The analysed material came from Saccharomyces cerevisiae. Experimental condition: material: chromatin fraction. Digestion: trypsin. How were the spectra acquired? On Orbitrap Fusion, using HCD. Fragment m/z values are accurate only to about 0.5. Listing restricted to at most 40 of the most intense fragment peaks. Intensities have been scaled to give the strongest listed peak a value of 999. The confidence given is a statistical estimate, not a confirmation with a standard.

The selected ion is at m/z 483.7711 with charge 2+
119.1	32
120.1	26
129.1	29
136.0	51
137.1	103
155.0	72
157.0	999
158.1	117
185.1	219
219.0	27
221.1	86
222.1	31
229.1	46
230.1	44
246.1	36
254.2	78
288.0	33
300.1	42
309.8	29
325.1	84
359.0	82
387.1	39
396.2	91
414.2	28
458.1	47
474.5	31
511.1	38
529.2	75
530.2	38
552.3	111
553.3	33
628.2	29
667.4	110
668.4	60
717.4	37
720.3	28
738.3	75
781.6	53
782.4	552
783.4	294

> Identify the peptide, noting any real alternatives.
* AIDDGVAAVK(+8) - confident

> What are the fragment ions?
155.0 (y1 +K(+8)), 254.2 (y2 +V), 325.1 (y3 +A), 396.2 (y4 +A), 552.3 (y6 +GV), 667.4 (y7 +D), 782.4 (y8 +D), 185.1 (b2 +AI), 300.1 (b3 +D), 137.1 (y1-H2O), 157.0 (a2), 387.1 (a4), 668.4 (y7 13C), 783.4 (y8 13C)

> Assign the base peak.
For m/z 157.0, the assignment is a2: the first 2 residues (AI), charge 1+, minus CO.

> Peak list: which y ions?
y1, y2, y3, y4, y6, y7 and y8.

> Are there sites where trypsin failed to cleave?
None.

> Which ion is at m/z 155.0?
Peak at m/z 155.0, assigned y1: the last residue (K), charge 1+.